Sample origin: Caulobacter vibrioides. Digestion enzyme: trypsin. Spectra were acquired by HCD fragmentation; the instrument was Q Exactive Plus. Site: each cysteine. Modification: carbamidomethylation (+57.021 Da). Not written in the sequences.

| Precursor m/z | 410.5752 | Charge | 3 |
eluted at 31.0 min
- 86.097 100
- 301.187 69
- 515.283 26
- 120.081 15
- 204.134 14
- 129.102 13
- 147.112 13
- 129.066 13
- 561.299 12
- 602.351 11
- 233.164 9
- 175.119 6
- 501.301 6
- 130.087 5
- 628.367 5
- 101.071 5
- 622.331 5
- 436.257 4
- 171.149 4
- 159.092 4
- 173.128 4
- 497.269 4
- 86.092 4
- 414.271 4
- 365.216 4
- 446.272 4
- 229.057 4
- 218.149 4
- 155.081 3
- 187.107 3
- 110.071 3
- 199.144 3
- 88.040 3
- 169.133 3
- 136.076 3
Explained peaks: immonium L/I (86.097), immonium D (88.040), y1-18 (129.102), y1-17 (130.087), y1 (147.112), int PG (155.081), y2-17 (187.107), y2 (204.134), y3 (301.187), b7^2 (365.216), y4 (414.271), b5-18 (497.269), y5 (501.301), b5 (515.283), y6 (602.351), b6 (628.367)
Match: KSALDITSLPGK
P(correct): 0.99
Molecular formula: C54H96N14O18 | Monoisotopic mass: 1228.7027 Da | Mass error: +0.9 ppm | Protein match: DNA gyrase subunit B (gyrB, B8GXQ0) | Residues: 412-423 | Protein's organism: Caulobacter vibrioides | Order taken from the database: K1-D5